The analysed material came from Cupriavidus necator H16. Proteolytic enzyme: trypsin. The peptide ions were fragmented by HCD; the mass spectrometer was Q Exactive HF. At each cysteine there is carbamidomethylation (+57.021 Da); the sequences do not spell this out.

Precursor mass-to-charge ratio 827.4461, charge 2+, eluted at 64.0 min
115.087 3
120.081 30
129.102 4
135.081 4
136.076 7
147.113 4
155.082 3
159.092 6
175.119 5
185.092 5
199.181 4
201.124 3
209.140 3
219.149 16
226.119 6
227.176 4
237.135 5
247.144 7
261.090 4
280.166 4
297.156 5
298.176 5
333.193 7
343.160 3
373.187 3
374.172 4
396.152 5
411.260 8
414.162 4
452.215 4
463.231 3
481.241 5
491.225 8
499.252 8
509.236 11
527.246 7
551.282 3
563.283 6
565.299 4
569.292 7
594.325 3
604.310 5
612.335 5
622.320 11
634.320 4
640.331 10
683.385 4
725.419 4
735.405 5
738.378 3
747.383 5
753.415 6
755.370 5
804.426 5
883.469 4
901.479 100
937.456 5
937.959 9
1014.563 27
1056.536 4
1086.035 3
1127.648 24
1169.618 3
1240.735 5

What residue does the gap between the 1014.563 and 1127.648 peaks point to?
The gap equals 113.085 and corresponds to leucine or isoleucine (L/I), which has a residue mass of 113.084.

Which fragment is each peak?
- y1-H2O, 129.102
- y1, 147.113
- int GP, 155.082
- imm(W), 159.092
- int PS, 185.092
- int LL-CO, 199.181
- int SL, 201.124
- int LL, 227.176
- int PSL-H2O, 280.166
- int PSL, 298.176
- y2, 333.193
- b5-H2O, 396.152
- int PSLL, 411.260
- b5, 414.162
- a6, 499.252
- b6-H2O, 509.236
- b6, 527.246
- y4, 563.283
- int PGLATE, 569.292
- a7, 612.335
- b7-H2O, 622.320
- y5, 634.320
- b7, 640.331
- a8, 725.419
- b8-H2O, 735.405
- b8, 753.415
- y7, 804.426
- y8-H2O, 883.469
- y8, 901.479
- y9, 1014.563
- y10, 1127.648
- y11, 1240.735

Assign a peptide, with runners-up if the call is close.
GN[Deamidated]GPSLLIPGLATEWK (fairly high)

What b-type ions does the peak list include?
b5, b6, b7 and b8.